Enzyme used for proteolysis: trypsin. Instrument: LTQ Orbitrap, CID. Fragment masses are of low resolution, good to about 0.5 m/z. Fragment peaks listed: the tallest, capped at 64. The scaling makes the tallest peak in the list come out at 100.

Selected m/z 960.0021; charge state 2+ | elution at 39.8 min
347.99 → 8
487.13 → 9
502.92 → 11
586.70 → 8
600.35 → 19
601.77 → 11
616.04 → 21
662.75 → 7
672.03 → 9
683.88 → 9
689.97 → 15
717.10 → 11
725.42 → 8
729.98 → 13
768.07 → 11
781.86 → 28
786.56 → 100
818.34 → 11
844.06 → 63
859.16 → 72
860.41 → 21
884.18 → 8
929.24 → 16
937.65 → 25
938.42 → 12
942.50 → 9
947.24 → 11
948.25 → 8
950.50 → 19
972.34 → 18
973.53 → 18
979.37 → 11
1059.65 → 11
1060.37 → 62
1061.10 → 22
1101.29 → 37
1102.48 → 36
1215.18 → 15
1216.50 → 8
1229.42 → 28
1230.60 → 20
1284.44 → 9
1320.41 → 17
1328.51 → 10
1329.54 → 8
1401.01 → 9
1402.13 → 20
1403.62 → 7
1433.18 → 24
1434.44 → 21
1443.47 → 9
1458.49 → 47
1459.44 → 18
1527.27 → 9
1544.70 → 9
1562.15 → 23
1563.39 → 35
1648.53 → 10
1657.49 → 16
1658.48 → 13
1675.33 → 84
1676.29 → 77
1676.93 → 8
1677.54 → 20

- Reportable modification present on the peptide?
  None.

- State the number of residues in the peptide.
  A total of 17 residues.

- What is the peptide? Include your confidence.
  TMDIGGDKELPYLELPK (99%)

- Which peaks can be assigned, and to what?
  b3 (347.99); b7-H2O (672.03); b7 (689.97); b13++ (717.10); y13++ (729.98); b14++ (781.86); y14++ (786.56); b8 (818.34); y15++ (844.06); y7 (859.16); b9-H2O (929.24); b9 (947.24); b9 M+1 (948.25); y8 (972.34); b10 (1060.37); y9 (1101.29); y10 (1229.42); y10 M+1 (1230.60); b12 (1320.41); y13 (1458.49); y13 M+1 (1459.44); b15-H2O (1657.49); b15-H2O M+1 (1658.48); b15 (1675.33); b15 M+1 (1676.29)

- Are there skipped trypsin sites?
  The enzyme failed to cut after K8, giving a count of 1.

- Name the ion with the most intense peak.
  That peak, m/z 786.56, is y14++: the last 14 residues (IGGDKELPYLELPK), charge 2+.

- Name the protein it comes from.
  Phosphoenolpyruvate-protein phosphotransferase (C8U37_10192, A0A2T5IR09), residues 335 to 351.

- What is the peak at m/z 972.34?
  Peak m/z 972.34 -> y8: the last 8 residues (LPYLELPK), charge 1+.